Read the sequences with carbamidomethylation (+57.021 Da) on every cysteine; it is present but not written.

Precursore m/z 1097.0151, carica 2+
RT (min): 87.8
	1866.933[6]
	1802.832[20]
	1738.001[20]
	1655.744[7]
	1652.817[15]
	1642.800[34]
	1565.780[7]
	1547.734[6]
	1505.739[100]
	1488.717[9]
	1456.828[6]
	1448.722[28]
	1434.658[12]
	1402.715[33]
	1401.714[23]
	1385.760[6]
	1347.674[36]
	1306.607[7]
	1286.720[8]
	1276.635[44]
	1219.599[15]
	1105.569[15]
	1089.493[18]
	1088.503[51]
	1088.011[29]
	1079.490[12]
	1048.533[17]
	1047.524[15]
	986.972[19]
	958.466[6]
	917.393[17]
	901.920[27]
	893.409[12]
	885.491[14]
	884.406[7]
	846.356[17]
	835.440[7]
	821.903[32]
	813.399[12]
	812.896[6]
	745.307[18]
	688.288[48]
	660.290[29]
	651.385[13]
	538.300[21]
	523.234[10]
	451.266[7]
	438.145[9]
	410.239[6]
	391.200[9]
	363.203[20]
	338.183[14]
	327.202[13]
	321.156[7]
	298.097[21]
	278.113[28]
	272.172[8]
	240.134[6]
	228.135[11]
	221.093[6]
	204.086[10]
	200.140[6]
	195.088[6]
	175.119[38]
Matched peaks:
ion	m/z
y1 +R	175.119
y2 +Y	338.183
y3 +L	451.266
y4 +S	538.300
y5 +L	651.385
y7 +SF	885.491
y9 +GY	1105.569
y11 +GN	1276.635
y12 +A	1347.674
y13 +T	1448.722
y14 +G	1505.739
y15 +H	1642.800
y15²⁺	821.903
y16 +C	1802.832
y16²⁺	901.920
y17²⁺ +I	958.466
y18²⁺ +G	986.972
b2 +GY	221.093
b3 +G	278.113
b4 +I	391.200
b6 +CH	688.288
b7 +G	745.307
b8 +T	846.356
b9 +A	917.393
b16	1655.744
y2-NH3	321.156
y14-NH3	1488.717
y15-H2O²⁺	812.896
y15-NH3²⁺	813.399
y16-NH3²⁺	893.409
a4	363.203
a6	660.290
p-H2O²⁺	1088.011
p-NH3²⁺	1088.503
HG internal	195.088
CH internal	298.097
Best candidate: GYGICHGTAGNGYSFLSLYR
Chance of being right: 99%
Chemical formula: C98H141N27O29S | Calculated monoisotopic mass: 2192.0109 Da | Error: +2.2 ppm | Matched intensity: 72% | Backbone bonds with an ion: 15 of 19 | Species: Homo sapiens | Precursor neutral mass: 2192.016 Da | Residues the ladder does not order: G1-Y2, G10-N11, G12-Y13, S14-F15

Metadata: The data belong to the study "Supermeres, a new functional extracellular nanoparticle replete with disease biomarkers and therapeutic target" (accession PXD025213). This one is from Homo sapiens. Enzymatic digestion was performed using trypsin. Fragmentation: HCD; instrument: Q Exactive Plus.